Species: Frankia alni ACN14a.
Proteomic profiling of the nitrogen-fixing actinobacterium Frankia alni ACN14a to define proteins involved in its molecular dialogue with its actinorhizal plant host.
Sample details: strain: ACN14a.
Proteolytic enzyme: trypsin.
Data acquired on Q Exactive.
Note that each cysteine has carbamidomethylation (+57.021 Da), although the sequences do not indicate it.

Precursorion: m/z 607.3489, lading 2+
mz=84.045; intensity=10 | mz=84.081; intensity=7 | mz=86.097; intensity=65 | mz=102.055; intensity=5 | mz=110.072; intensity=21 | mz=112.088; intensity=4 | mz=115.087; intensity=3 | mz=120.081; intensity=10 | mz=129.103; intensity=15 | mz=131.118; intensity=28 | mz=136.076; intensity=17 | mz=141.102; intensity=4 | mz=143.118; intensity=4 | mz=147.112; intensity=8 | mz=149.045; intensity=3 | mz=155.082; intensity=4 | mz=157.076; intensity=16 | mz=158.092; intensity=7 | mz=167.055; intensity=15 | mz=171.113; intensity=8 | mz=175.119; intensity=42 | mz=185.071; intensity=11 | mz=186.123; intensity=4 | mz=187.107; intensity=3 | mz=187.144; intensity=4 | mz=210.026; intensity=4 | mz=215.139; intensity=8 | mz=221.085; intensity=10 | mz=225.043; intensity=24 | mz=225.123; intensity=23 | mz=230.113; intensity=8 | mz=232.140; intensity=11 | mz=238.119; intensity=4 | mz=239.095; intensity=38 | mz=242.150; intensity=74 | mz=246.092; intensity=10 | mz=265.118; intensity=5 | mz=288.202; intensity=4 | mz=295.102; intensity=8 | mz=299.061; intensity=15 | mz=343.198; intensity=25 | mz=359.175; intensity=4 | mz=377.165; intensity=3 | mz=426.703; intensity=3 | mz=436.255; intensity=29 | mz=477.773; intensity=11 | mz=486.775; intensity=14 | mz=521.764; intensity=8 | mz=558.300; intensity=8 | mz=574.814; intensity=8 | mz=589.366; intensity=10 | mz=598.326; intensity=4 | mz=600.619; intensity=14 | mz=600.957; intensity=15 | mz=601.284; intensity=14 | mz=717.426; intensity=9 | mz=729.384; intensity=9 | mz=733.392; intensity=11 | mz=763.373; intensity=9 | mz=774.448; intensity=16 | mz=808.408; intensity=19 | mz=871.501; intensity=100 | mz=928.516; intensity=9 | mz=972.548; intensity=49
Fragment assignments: 175.119 is y1 | 288.202 is y2 | 589.366 is y5 | 717.426 is y6 | 774.448 is y7 | 871.501 is y8 | 436.255 is y8++ | 972.548 is y9 | 486.775 is y9++ | 242.150 is b2 | 343.198 is b3 | 158.092 is y1-NH3 | 477.773 is y9-H2O++ | 225.123 is b2-NH3 | 155.082 is int PG | 230.113 is int QT | 84.045 is imm(Q-NH3) | 86.097 is imm(L/I) | 112.088 is imm(R-NH3)
Best candidate: LQTPGQTTVLR, 99%
Formula: C52H92N16O17 | Calculated monoisotopic mass: 1212.6826 Da | Mass error: +0.5 ppm | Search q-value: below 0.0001 | Residues the ladder does not order: L1-Q2, T7-V9